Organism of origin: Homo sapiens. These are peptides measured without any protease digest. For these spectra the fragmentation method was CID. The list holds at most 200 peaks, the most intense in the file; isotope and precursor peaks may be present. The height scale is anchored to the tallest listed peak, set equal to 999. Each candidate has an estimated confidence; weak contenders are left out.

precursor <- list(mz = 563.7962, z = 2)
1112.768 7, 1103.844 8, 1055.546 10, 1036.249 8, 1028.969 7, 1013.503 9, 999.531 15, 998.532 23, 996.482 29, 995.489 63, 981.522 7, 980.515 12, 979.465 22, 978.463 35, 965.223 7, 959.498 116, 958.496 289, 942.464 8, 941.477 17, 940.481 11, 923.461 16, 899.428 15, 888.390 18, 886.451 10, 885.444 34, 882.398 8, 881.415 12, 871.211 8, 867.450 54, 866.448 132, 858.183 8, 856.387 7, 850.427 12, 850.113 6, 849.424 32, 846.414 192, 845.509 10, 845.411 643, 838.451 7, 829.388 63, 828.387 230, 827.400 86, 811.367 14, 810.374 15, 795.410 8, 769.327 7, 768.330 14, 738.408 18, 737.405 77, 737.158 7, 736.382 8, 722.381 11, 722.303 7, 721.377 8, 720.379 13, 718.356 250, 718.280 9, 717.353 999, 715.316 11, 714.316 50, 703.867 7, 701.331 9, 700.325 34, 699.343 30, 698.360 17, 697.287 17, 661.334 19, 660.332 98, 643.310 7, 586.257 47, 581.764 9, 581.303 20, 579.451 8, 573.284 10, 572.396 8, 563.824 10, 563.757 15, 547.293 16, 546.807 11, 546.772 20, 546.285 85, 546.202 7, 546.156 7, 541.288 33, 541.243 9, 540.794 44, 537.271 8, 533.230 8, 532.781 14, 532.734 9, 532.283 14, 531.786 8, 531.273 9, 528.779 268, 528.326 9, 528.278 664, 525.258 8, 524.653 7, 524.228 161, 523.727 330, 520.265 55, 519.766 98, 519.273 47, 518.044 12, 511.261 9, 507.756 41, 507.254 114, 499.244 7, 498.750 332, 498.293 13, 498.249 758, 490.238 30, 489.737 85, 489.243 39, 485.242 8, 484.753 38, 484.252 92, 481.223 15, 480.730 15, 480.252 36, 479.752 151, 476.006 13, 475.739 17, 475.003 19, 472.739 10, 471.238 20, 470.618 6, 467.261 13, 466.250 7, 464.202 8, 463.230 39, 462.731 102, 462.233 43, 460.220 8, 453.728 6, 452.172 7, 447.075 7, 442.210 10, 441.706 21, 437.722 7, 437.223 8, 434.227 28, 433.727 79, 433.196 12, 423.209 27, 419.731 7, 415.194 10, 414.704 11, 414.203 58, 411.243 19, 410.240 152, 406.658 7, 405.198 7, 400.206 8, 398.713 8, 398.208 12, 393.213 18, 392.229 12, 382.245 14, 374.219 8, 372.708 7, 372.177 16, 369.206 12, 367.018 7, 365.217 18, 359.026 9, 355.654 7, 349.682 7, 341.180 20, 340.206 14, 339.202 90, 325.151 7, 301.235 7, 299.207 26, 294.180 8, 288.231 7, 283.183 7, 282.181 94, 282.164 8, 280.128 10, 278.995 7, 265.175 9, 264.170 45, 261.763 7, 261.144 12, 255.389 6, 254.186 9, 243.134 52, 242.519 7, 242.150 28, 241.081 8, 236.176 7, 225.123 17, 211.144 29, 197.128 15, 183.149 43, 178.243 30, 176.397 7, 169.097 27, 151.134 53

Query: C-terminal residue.
Leucine or isoleucine (L/I).

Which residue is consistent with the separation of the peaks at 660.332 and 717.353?
The peaks are 57.021 apart, matching glycine (G) with residue mass 57.021.

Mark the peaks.
y2+ +EL: 261.14
y4+ +RE: 546.29
y5+ +N: 660.33
y6+ +G: 717.35
y7+ +Q: 845.41
y7++: 423.21
y8+ +I: 958.50
y8++: 479.75
y9+ +P: 1055.55
y9++: 528.28
b2+ +AP: 169.10
b3+ +I: 282.18
b4+ +Q: 410.24
b5+ +G: 467.26
b6+ +N: 581.30
b7+ +R: 737.41
b7++: 369.21
b8+ +E: 866.45
b8++: 433.73
b9+ +E: 995.49
b9++: 498.25
y2-H2O+: 243.13
y3-H2O+: 372.18
y5-NH3+: 643.31
y6-H2O+: 699.34
y6-NH3+: 700.33
y7-H2O+: 827.40
y7-NH3+: 828.39
y7-H2O++: 414.20
y8-H2O+: 940.48
y8-NH3++: 471.24
y9-H2O++: 519.27
y9-NH3++: 519.77
b3-H2O+: 264.17
b4-H2O+: 392.23
b4-NH3+: 393.21
b7-NH3+: 720.38
b8-NH3+: 849.42
b9-NH3+: 978.46
b9-H2O++: 489.24
b9-NH3++: 489.74
a3+: 254.19
a4+: 382.25
a8+: 838.45
internal-PI-CO: 183.15
internal-PI: 211.14
internal-IQ: 242.15
internal-PIQ: 339.20
internal-REE: 415.19
b3-H2O+ M+1: 265.18
b3+ M+1: 283.18
internal-PIQ M+1: 340.21
b4+ M+1: 411.24
y7-H2O++ M+1: 414.70
b8++ M+1: 434.23
y8++ M+1: 480.25
b9-NH3++ M+1: 490.24
b9++ M+1: 498.75
y9-NH3++ M+1: 520.27
y9++ M+1: 528.78
y5+ M+1: 661.33
y6-NH3+ M+1: 701.33
y6+ M+1: 718.36
b7-NH3+ M+1: 721.38
b7+ M+1: 738.41
y7-NH3+ M+1: 829.39
y7+ M+1: 846.41
b8-NH3+ M+1: 850.43
b8+ M+1: 867.45
y8+ M+1: 959.50
b9-NH3+ M+1: 979.47

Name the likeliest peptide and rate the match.
APIQGNREEL (high)

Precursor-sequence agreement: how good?
The error is 0.0 ppm relative to the theoretical m/z of 563.7962.

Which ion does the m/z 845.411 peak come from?
mz=845.411; ion=y7+; description=the last 7 residues (QGNREEL), charge 1+

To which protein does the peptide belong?
Splicing factor 3B subunit 2 (SF3B2, Q13435), residues 41 to 50.

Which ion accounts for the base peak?
The identity of the m/z 717.353 peak is y6+: the last 6 residues (GNREEL), charge 1+.